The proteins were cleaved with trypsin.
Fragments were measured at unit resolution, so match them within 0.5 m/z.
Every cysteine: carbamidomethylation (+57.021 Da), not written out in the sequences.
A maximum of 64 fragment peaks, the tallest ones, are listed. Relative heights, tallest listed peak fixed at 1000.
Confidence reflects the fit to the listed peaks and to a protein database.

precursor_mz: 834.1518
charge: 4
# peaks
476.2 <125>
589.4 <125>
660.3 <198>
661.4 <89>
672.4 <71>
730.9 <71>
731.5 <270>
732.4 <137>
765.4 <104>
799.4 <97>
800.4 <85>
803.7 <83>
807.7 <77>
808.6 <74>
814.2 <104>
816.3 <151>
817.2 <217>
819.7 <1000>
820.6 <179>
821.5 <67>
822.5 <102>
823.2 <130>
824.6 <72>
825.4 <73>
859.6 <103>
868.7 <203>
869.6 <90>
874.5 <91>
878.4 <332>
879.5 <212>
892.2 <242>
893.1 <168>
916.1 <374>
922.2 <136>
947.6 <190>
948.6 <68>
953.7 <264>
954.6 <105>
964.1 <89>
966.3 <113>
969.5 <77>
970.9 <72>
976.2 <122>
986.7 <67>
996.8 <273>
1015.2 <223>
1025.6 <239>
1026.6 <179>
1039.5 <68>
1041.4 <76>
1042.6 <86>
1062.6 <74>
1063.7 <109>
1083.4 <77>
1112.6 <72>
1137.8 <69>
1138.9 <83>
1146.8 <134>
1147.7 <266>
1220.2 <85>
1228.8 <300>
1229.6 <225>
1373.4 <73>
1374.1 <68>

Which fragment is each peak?
y4+ (476.2), y5+ (589.4), y6+ (660.3), y6+ M+1 (661.4), y7+ (731.5), y7+ M+1 (732.4), b16++ (819.7), b17-H2O++ (874.5), y8+ (878.4), y8+ M+1 (879.5), b18++ (947.6), b19++ (976.2), b20++ (1025.6), y9+ (1041.4), b21++ (1083.4), b23++ (1228.8), b26++ (1373.4)

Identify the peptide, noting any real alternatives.
- VGDPLDDGTLYGPLHSQQGVDQYFAALEEAK (very high)